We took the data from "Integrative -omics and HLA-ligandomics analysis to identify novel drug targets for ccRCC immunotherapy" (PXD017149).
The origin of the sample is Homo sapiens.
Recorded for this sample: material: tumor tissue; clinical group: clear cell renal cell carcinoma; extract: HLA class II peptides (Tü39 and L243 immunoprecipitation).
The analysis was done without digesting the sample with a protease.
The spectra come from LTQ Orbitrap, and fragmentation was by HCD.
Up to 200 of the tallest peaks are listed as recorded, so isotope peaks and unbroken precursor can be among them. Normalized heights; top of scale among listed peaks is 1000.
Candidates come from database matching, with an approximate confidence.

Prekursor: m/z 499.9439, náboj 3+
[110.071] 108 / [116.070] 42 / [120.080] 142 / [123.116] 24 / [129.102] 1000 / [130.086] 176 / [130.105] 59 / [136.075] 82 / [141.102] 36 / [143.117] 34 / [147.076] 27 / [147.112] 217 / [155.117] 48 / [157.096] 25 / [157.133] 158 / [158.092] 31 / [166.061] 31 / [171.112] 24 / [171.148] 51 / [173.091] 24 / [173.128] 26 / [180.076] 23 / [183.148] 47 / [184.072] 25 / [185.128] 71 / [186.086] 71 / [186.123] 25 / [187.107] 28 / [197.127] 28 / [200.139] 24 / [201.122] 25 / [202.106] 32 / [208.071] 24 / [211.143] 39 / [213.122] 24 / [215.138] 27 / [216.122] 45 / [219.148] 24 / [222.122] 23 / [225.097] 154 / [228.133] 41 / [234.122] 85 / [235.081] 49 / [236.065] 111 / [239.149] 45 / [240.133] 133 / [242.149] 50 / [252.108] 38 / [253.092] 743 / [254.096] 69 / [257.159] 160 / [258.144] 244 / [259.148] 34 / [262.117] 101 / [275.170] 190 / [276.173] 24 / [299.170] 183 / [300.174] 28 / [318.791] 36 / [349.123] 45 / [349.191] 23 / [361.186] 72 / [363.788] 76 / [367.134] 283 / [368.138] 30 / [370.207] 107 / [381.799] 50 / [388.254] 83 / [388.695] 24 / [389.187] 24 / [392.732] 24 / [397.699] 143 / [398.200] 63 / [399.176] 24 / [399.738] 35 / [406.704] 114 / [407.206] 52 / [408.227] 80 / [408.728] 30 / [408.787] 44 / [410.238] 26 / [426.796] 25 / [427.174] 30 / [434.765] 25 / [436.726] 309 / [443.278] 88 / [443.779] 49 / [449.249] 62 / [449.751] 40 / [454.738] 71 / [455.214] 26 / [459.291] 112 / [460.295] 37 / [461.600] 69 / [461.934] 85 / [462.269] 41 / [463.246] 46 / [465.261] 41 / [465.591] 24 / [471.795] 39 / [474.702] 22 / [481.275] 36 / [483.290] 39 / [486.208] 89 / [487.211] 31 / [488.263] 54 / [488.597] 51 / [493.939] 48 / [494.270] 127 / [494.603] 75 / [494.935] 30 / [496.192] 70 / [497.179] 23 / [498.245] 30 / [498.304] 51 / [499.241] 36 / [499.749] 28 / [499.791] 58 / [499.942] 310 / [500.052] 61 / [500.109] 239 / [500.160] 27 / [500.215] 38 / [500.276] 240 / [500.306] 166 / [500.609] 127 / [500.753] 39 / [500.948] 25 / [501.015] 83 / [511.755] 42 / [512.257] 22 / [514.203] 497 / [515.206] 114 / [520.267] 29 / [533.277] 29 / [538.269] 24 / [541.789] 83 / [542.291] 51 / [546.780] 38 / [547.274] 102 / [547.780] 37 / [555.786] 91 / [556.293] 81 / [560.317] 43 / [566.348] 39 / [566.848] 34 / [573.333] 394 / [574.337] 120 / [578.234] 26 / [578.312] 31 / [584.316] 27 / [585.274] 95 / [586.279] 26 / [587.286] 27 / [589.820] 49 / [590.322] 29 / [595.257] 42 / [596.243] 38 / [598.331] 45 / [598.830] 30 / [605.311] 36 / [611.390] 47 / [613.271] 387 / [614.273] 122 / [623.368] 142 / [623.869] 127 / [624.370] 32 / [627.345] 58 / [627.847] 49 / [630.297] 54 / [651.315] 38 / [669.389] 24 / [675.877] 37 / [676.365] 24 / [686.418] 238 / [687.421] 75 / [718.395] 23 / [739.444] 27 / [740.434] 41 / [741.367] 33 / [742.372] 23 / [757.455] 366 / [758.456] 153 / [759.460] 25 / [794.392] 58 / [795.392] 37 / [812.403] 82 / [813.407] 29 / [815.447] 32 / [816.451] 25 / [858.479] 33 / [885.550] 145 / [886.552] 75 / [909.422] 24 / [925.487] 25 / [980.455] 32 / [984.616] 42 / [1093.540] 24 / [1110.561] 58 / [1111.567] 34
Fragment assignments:
110.071 → immonium H
120.080 → immonium F
129.102 → y1-H2O
130.086 → y1-NH3
130.105 → y1-H2O isotope
147.112 → y1
157.133 → internal AI-CO
158.092 → internal NA-CO
184.072 → b3++
185.128 → internal AI
186.086 → internal NA
200.139 → internal KA
225.097 → a2
228.133 → internal IN
234.122 → internal NF-CO
235.081 → b2-H2O
242.149 → internal IQ
252.108 → internal HN
253.092 → b2
254.096 → b2 isotope
257.159 → y2-H2O
258.144 → y2-NH3
259.148 → y2-NH3 isotope
262.117 → internal NF
275.170 → y2
276.173 → y2 isotope
299.170 → internal AIN
300.174 → internal AIN isotope
349.123 → b3-H2O
361.186 → internal NFV
367.134 → b3
368.138 → b3 isotope
370.207 → internal AINA
388.254 → y3
397.699 → b7-H2O++
398.200 → b7-H2O++ isotope
399.176 → internal HNF
406.704 → b7++
407.206 → b7++ isotope
434.765 → y8-NH3++
443.278 → y8++
443.779 → y8++ isotope
454.738 → b8-NH3++
459.291 → y4
460.295 → y4 isotope
461.600 → y12+++
461.934 → y12+++ isotope
462.269 → y12+++ 2nd isotope
463.246 → b8++
486.208 → a4
487.211 → a4 isotope
493.939 → prec-H2O+++
494.270 → prec-NH3+++
494.603 → prec-NH3+++ isotope
494.935 → prec-NH3+++ 2nd isotope
496.192 → b4-H2O
497.179 → b4-NH3
498.245 → internal HNFV
499.942 → prec+++
511.755 → b9-NH3++
512.257 → b9-NH3++ isotope
514.203 → b4
515.206 → b4 isotope
520.267 → b9++
546.780 → b10-H2O++
547.274 → b10-NH3++
547.780 → b10-NH3++ isotope
555.786 → b10++
556.293 → b10++ isotope
566.348 → y10++
566.848 → y10++ isotope
573.333 → y5
574.337 → y5 isotope
585.274 → a5
586.279 → a5 isotope
595.257 → b5-H2O
596.243 → b5-NH3
613.271 → b5
614.273 → b5 isotope
623.368 → y11++
623.869 → y11++ isotope
624.370 → y11++ 2nd isotope
669.389 → y6-NH3
686.418 → y6
687.421 → y6 isotope
740.434 → y7-NH3
741.367 → b6
742.372 → b6 isotope
757.455 → y7
758.456 → y7 isotope
759.460 → y7 2nd isotope
794.392 → b7-H2O
795.392 → b7-H2O isotope
812.403 → b7
813.407 → b7 isotope
885.550 → y8
886.552 → y8 isotope
925.487 → b8
984.616 → y9
1093.540 → b10-NH3
1110.561 → b10
1111.567 → b10 isotope
Shortlist:
  DHNFVKAINAIQK (prob. 99%)
Chemical formula: C67H108N20O19; Monoisotopic mass: 1496.8100 Da; Mass error: -0.1 ppm; Explained intensity: 70%; Cleavages seen: 12 of 12; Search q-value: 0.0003; From protein: Dipeptidyl peptidase 1 (CTSC, P53634); Position in protein: 171-183; Taxon: Homo sapiens; Measured neutral mass: 1496.810 Da